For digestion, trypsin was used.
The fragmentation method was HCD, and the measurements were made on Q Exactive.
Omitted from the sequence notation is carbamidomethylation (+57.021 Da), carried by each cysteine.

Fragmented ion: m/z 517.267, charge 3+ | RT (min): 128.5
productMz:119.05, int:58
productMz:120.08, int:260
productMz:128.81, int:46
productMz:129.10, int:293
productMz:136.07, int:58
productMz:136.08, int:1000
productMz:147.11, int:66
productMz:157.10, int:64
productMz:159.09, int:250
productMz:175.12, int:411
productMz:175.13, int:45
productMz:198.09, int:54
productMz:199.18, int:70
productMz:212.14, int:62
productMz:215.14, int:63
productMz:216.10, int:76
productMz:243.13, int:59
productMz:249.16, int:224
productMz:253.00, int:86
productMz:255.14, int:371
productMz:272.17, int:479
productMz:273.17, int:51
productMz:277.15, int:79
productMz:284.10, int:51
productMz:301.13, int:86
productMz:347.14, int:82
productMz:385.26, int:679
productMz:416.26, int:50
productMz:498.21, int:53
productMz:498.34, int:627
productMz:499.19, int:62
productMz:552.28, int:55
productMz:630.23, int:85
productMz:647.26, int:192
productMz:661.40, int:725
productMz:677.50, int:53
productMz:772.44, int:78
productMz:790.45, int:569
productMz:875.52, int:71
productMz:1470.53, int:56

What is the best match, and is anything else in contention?
WNTNMLEYILPR
Certainty: high, 99%
Lower-ranked matches: none close

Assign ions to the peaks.
136.08 is Imm-Y, 159.09 is Imm-W, 175.12 is y1+, 198.09 is internal NT-H2O, 215.14 is internal LE-CO, 216.10 is internal NT, 243.13 is internal LE, 249.16 is internal YI-CO, 255.14 is y2-NH3+, 272.17 is y2+, 277.15 is internal YI, 284.10 is b2-NH3+, 301.13 is b2+, 347.14 is internal TNM, 385.26 is y3+, 498.21 is b4-H2O+, 498.34 is y4+, 499.19 is b4-NH3+, 630.23 is b5-NH3+, 647.26 is b5+, 661.40 is y5+, 772.44 is y6-H2O+, 790.45 is y6+

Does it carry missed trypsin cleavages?
It has none.